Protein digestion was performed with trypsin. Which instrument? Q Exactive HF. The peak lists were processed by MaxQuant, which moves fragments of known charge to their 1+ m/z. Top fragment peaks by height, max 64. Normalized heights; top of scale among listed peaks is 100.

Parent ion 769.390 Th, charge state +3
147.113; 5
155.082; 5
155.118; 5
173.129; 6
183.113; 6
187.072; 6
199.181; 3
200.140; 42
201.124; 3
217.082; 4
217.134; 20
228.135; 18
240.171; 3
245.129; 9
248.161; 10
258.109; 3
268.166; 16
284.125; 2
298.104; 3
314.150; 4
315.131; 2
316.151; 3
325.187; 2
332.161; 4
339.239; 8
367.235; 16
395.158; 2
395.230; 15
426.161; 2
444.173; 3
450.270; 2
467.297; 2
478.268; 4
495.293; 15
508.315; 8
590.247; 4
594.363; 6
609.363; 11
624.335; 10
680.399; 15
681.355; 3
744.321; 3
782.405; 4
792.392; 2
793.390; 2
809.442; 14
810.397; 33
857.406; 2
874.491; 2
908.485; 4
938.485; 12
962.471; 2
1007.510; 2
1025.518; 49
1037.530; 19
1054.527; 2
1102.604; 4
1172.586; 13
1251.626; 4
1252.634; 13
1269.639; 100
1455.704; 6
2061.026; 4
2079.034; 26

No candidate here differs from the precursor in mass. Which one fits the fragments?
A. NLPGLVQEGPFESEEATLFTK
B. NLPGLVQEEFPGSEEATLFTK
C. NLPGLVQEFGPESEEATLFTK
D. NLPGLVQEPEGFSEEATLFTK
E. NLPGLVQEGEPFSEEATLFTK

Best fit: E

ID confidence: confident, 99%
Peak annotations: {"147.113": "y1+", "155.082": "PG internal", "187.072": "EG internal", "200.140": "a2+", "217.082": "SE internal", "217.134": "PF-CO internal", "228.135": "b2+", "245.129": "PF internal", "248.161": "y2+", "258.109": "QE internal", "268.166": "LPG internal", "284.125": "GEP internal", "314.150": "PFS-H2O internal", "315.131": "QEG internal", "325.187": "b3+", "332.161": "PFS internal", "367.235": "PGLV internal", "395.230": "y3+", "444.173": "QEGE internal", "467.297": "a5+", "478.268": "b5-NH3+", "495.293": "b5+", "508.315": "y4+", "590.247": "PFSEE internal", "594.363": "b6+", "609.363": "y5+", "624.335": "PGLVQE internal", "680.399": "y6+", "809.442": "y7+", "908.485": "b9+", "938.485": "y8+", "1007.510": "y9-H2O+", "1025.518": "y9+", "1037.530": "b10+", "1172.586": "y10+", "1251.626": "y11-H2O+", "1269.639": "y11+", "1455.704": "y13+", "2061.026": "y19-H2O+", "2079.034": "y19+"}